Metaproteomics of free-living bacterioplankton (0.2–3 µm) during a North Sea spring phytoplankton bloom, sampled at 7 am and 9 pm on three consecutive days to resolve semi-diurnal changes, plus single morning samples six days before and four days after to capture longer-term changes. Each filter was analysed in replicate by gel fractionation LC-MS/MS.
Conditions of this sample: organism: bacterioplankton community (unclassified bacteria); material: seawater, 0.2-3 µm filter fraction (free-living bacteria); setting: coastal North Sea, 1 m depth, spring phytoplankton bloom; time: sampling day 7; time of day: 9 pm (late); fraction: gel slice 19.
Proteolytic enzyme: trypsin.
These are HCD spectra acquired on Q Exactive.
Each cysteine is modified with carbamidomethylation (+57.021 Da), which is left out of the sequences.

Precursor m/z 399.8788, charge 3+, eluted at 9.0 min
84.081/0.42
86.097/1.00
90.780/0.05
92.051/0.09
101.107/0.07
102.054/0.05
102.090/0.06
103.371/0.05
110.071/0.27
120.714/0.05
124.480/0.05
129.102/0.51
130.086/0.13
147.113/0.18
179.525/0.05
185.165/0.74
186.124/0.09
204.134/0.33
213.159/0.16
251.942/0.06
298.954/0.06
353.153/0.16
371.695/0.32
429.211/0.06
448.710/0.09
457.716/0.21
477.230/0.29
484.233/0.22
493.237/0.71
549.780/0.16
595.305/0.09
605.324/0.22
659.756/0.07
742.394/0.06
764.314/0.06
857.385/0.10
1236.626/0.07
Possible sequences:
1. VIAGDHKGSEGK 99%
Modified residues: none; Theoretical neutral mass: 1196.6149 Da; Precursor mass error: -0.3 ppm; Share of listed intensity explained: 85%; Residues the ladder does not order: G8-E10
Fragment assignments: imm. K-NH3 at 84.081, imm. L/I at 86.097, imm. K at 101.107, imm. E at 102.054, imm. H at 110.071, y1-H2O at 129.102, y1-NH3 at 130.086, y1 at 147.113, a2 at 185.165, y2-H2O at 186.124, y2 at 204.134, b2 at 213.159, y7++ at 371.695, y8++ at 429.211, y9-H2O++ at 448.710, y9++ at 457.716, y5 at 477.230, y10-H2O++ at 484.233, y10++ at 493.237, y11++ at 549.780, y6 at 605.324